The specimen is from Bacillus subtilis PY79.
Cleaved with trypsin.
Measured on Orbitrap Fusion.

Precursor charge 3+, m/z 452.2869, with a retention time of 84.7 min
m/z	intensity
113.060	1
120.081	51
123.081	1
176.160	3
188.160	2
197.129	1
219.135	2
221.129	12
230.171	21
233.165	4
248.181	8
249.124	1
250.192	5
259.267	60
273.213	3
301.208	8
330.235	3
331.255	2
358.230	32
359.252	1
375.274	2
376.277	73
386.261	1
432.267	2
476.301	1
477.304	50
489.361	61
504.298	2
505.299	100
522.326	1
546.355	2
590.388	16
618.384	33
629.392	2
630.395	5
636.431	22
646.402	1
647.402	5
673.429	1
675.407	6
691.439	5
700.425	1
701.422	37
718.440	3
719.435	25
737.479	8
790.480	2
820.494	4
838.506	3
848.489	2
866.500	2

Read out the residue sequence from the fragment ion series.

A precursor at m/z 452.2869 with charge 3+ means a neutral mass of 1353.839 Da.

The y-ion series, read from the C-terminus, with a start of 19.018 (water plus a proton):
y1 376.277: +357.259 = K(+229.16)
y2 489.361: +113.084 = L/I
y3 636.431: +147.070 = F
y4 737.479: +101.048 = T
The last y ion falls 617.37 short of MH+, which corresponds to a gap that this step does not resolve

b ions in order from the N-terminus, measured from a proton (1.007):
b1 301.208: +300.201 = A with the terminal +229.16
b2 358.230: +57.022 = G
b3 505.299: +147.069 = F
b4 618.384: +113.085 = L/I
b5 719.435: +101.051 = T
b6 866.500: +147.065 = F
From the last b ion to the whole peptide (MH+, less water): 470.34 = tentatively K(+229.16) + L/I, order unknown

Answer: the peptide is [+229.1629]-AGFITFLK[+229.1629], with calculated mass 1353.843 Da. Caveat: nothing in these steps tells L from I.

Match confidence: high
Matched peaks: y1 376.277 | y2 489.361 | y3 636.431 | y4 737.479 | b1 301.208 | b2 358.230 | b3 505.299 | b4 618.384 | b5 719.435 | b6 866.500 | y1-NH3 359.252 | b5-H2O 701.422 | b6-H2O 848.489 | a1 273.213 | a2 330.235 | a3 477.304 | a4 590.388 | a5 691.439 | a6 838.506 | internal TF-CO 221.129 | internal TF 249.124 | immonium F 120.081 | tag ion 230.171